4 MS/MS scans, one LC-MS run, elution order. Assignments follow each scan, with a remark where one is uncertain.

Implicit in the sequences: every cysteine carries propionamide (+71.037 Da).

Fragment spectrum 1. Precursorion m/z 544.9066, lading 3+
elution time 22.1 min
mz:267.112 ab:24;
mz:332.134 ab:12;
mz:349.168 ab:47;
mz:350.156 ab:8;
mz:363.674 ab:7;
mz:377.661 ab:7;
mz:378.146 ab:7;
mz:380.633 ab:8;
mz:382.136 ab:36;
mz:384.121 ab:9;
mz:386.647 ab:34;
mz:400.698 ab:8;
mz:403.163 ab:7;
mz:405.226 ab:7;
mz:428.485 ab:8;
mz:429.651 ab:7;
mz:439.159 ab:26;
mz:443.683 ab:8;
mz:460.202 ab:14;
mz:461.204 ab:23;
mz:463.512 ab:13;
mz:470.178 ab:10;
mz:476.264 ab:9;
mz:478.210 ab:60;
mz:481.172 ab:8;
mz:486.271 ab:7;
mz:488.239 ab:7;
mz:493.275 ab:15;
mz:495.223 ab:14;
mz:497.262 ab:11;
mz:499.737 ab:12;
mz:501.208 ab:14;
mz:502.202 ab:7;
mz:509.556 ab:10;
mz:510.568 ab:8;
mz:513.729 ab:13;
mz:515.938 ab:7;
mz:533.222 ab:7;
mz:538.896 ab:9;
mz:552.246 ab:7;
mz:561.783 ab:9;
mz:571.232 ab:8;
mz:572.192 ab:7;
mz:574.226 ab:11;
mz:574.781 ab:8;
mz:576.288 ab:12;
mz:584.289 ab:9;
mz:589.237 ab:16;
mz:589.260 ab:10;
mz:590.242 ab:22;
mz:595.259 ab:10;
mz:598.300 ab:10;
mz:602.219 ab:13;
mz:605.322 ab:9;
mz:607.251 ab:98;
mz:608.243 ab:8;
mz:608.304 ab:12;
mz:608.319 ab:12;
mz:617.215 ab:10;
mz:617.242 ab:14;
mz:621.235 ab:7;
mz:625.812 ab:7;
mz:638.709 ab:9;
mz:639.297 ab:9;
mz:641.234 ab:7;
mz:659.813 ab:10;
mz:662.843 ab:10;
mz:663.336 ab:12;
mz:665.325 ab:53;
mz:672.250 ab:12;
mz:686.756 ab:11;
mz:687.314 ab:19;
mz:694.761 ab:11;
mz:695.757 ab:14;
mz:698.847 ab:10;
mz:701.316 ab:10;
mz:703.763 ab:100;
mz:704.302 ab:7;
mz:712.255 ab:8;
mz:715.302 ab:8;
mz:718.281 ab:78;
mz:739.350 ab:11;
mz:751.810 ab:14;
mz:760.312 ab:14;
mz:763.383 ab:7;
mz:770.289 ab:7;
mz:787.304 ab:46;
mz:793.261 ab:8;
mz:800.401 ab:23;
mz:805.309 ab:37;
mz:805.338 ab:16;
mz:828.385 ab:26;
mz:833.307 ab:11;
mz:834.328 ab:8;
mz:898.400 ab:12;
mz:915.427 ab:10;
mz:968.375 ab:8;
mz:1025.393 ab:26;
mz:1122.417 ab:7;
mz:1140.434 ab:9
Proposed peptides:
* IIHEDGYSE(-h2o)EECR, probability 80%
Peak assignments: [(332.134, "y2-NH3"), (349.168, "y2"), (382.136, "internal HED"), (403.163, "y6++"), (439.159, "internal HEDG"), (460.202, "y3-H2O"), (478.210, "y3"), (493.275, "b4"), (495.223, "internal IHED"), (513.729, "b9++"), (538.896, "precursor-H2O+++"), (589.237, "y4-H2O"), (607.251, "y4"), (608.304, "b5"), (665.325, "b6"), (694.761, "y11-H2O++"), (703.763, "y11++"), (718.281, "y5"), (751.810, "y12-NH3++"), (760.312, "y12++"), (787.304, "y6-H2O"), (805.309, "y6"), (828.385, "b7"), (915.427, "b8"), (968.375, "y7"), (1025.393, "y8"), (1122.417, "y9-H2O"), (1140.434, "y9")]

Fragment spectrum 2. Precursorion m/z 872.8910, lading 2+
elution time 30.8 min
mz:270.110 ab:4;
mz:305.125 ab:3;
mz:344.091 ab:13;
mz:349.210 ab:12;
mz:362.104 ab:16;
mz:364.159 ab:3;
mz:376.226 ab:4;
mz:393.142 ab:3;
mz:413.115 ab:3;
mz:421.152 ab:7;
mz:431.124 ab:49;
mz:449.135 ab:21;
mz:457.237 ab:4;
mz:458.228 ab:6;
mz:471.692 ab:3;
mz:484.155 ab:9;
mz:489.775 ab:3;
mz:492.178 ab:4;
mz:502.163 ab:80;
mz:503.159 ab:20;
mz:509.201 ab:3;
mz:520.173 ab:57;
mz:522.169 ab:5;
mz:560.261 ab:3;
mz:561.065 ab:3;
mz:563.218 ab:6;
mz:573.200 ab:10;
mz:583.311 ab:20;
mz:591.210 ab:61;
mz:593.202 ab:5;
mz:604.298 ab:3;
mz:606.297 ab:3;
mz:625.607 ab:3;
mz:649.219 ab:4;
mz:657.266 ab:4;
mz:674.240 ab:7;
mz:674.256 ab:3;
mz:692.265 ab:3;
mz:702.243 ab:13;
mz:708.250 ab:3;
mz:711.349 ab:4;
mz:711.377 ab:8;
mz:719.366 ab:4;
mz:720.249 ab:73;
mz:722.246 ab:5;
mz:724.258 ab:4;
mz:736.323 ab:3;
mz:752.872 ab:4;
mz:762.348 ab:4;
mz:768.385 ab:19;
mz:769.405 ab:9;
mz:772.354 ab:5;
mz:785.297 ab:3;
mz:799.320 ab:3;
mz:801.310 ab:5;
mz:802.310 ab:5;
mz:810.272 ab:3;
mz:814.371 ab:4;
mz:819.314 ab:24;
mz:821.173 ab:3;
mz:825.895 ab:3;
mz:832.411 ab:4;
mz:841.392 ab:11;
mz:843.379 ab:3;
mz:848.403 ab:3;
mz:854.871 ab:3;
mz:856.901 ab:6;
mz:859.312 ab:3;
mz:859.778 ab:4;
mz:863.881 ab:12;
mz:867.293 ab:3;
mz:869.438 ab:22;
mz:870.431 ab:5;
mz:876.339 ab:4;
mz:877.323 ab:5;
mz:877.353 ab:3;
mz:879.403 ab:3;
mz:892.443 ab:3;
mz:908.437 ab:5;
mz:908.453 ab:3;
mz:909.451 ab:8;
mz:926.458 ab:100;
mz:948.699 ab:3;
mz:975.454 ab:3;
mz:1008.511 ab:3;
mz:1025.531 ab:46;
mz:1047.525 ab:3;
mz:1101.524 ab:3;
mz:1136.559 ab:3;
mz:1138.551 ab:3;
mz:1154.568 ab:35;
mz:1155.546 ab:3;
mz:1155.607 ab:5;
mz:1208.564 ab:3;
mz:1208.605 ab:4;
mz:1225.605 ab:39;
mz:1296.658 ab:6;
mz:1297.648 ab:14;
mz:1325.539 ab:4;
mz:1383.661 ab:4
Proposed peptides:
* (fo)-DSMSAAEVGTGQYATTK, probability 85%
Peak assignments: [(344.091, "b3-H2O"), (349.210, "y3"), (362.104, "b3"), (431.124, "b4-H2O"), (449.135, "b4"), (492.178, "a5"), (502.163, "b5-H2O"), (520.173, "b5"), (563.218, "a6"), (573.200, "b6-H2O"), (583.311, "y5"), (591.210, "b6"), (604.298, "y12-H2O++"), (702.243, "b7-H2O"), (711.377, "y6"), (720.249, "b7"), (768.385, "y7"), (801.310, "b8-H2O"), (819.314, "b8"), (863.881, "precursor-H2O++"), (869.438, "y8"), (876.339, "b9"), (908.453, "y9-H2O"), (926.458, "y9"), (1008.511, "y10-NH3"), (1025.531, "y10"), (1136.559, "y11-H2O"), (1154.568, "y11"), (1208.564, "y12-NH3"), (1225.605, "y12"), (1296.658, "y13"), (1325.539, "b13"), (1383.661, "y14")]

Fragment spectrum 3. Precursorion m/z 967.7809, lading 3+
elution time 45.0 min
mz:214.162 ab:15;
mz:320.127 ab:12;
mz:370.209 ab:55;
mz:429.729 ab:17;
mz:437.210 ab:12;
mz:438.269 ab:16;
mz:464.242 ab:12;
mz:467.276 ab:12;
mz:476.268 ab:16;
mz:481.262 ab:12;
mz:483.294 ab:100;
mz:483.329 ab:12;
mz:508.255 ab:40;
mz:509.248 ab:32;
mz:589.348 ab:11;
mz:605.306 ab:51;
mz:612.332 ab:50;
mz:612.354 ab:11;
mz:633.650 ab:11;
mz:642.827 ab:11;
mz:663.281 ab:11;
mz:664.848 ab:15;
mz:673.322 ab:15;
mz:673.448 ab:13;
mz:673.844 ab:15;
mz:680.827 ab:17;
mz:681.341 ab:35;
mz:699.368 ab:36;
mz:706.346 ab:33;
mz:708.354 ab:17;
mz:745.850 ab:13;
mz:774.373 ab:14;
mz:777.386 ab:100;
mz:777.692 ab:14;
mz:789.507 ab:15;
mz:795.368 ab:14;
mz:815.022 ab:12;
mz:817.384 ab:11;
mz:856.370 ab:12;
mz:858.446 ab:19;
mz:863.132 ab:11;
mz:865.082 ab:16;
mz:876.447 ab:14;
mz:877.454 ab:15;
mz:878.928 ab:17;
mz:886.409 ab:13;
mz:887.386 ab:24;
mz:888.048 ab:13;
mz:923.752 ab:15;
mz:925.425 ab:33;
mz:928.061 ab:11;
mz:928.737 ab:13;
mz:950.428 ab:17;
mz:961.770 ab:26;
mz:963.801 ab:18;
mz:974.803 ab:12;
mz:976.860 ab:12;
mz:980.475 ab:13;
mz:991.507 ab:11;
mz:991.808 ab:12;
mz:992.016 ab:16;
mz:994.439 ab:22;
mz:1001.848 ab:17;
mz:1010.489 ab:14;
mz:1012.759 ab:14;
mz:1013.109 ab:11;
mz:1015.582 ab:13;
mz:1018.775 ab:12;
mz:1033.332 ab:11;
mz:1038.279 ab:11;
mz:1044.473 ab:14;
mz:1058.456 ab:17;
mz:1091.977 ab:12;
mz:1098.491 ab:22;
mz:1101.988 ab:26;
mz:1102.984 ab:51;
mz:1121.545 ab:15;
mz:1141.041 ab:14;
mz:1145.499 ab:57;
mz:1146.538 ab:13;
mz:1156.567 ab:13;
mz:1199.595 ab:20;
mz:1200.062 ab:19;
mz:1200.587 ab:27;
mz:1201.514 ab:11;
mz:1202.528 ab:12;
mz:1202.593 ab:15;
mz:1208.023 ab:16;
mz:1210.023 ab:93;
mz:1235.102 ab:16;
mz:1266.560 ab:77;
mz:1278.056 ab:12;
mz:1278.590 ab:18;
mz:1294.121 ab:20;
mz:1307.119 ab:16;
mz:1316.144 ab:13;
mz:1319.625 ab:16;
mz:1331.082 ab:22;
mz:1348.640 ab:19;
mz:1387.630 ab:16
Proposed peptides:
* GALQIESSEESDQGKYECVATNSAGTR, probability 90%
Peak assignments: [(370.209, "b4"), (429.729, "y9-H2O++"), (483.294, "b5"), (605.306, "y6"), (612.332, "b6"), (663.281, "y12-NH3++"), (699.368, "b7"), (706.346, "y7"), (777.386, "y8"), (858.446, "y9-H2O"), (876.447, "y9"), (877.454, "y9 iso1"), (961.770, "precursor-H2O+++"), (1044.473, "b10"), (1058.456, "y19++"), (1098.491, "b20++"), (1101.988, "y20++"), (1145.499, "y21++"), (1201.514, "y22-NH3++"), (1210.023, "y22++"), (1266.560, "y23++")]

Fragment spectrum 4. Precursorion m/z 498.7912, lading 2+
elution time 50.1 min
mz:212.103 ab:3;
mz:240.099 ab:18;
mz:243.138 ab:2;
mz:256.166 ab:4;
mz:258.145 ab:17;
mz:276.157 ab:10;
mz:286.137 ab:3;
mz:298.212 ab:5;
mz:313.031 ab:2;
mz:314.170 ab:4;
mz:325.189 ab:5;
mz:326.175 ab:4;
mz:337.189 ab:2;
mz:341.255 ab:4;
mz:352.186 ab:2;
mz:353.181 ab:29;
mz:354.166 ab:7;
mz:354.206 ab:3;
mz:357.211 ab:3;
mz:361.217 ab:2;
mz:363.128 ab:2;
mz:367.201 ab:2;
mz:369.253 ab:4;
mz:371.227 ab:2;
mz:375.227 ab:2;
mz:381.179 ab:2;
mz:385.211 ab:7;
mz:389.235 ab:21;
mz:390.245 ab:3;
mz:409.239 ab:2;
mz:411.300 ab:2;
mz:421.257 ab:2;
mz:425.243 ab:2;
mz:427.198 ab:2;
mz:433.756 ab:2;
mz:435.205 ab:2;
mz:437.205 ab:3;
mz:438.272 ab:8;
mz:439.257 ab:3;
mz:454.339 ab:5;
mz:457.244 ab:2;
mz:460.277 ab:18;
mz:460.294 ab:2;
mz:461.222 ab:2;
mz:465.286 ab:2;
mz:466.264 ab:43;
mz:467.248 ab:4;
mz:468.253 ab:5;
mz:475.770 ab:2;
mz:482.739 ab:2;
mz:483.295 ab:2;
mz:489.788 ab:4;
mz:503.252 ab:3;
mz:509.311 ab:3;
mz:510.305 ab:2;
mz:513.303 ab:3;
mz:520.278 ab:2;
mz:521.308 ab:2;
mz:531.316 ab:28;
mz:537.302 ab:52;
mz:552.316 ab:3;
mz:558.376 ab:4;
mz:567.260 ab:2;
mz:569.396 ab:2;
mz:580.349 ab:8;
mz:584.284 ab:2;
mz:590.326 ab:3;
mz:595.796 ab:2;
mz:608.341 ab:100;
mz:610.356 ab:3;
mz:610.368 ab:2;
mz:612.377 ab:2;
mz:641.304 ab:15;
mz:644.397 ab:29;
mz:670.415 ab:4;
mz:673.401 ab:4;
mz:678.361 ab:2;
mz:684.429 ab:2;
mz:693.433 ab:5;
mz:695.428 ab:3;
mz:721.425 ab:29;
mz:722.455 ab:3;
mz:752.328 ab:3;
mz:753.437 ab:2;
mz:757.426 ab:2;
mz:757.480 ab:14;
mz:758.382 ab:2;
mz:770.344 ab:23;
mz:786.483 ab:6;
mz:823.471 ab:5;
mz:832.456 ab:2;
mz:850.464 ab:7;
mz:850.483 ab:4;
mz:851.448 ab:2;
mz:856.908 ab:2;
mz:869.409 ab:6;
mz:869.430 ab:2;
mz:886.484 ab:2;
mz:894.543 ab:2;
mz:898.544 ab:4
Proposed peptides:
* QE(-h2o)ILAALEK, probability 90%
Peak assignments: [(212.103, "a2"), (240.099, "b2"), (256.166, "internal LAA"), (258.145, "y2-H2O"), (276.157, "y2"), (298.212, "internal ILA"), (314.170, "internal ALE"), (325.189, "a3"), (353.181, "b3"), (371.227, "y3-H2O"), (385.211, "internal AALE"), (389.235, "y3"), (438.272, "a4"), (460.277, "y4"), (466.264, "b4"), (489.788, "precursor-H2O++"), (509.311, "a5"), (513.303, "y5-H2O"), (520.278, "b5-NH3"), (531.316, "y5"), (537.302, "b5"), (580.349, "a6"), (590.326, "b6-H2O"), (608.341, "b6"), (644.397, "y6"), (693.433, "a7"), (721.425, "b7"), (757.480, "y7"), (832.456, "b8-H2O"), (850.464, "b8")]

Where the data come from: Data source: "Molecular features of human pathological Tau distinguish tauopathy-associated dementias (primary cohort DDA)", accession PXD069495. Sample species: Homo sapiens. Cortex homogenised, sarkosyl-insoluble fraction isolated by ultracentrifugation, FASP trypsin digestion with acrylamide alkylation, C18 desalting; nanoElute C18 90 min gradient on timsTOF Pro in DDA-PASEF mode. Experimental condition: material: cerebral cortex; clinical group: chronic traumatic encephalopathy; extract: sarkosyl-insoluble fraction. Protease for the digest: trypsin. Mass spectrometer: timsTOF Pro.